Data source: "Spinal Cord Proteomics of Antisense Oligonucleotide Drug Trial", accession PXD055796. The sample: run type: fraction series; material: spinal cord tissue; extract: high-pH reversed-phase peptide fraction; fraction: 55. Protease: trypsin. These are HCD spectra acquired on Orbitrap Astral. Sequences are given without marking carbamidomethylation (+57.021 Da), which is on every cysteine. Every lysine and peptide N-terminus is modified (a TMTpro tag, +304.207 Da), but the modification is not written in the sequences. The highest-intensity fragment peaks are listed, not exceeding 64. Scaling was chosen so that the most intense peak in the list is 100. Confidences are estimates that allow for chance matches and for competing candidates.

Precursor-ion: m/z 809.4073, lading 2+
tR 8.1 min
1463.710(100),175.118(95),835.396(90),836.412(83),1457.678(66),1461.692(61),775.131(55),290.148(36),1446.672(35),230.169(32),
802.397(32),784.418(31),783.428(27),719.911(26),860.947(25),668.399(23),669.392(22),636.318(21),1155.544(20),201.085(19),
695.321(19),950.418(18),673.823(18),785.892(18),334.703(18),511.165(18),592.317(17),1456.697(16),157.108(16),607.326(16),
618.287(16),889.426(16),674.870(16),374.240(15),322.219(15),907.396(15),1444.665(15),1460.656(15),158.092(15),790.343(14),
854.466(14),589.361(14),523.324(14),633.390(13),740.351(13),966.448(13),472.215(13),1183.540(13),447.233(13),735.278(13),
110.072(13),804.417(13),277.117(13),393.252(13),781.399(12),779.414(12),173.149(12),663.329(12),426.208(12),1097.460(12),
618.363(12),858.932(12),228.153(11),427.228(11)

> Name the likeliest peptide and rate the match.
#1 SLYDAETLMDR [secure]

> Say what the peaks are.
157.108 y1-H2O; 158.092 y1-NH3; 175.118 y1; 290.148 y2; 618.287 y5-NH3; 668.399 b3; 783.428 b4; 835.396 y7; 854.466 b5; 950.418 y8

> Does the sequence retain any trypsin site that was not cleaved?
There are none.

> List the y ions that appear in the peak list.
y1, y2, y7 and y8.

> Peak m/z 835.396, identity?
For m/z 835.396, the assignment is y7: the last 7 residues (AETLMDR), charge 1+.

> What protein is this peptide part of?
Protein cereblon (CRBN, Q96SW2), residues 246 to 256.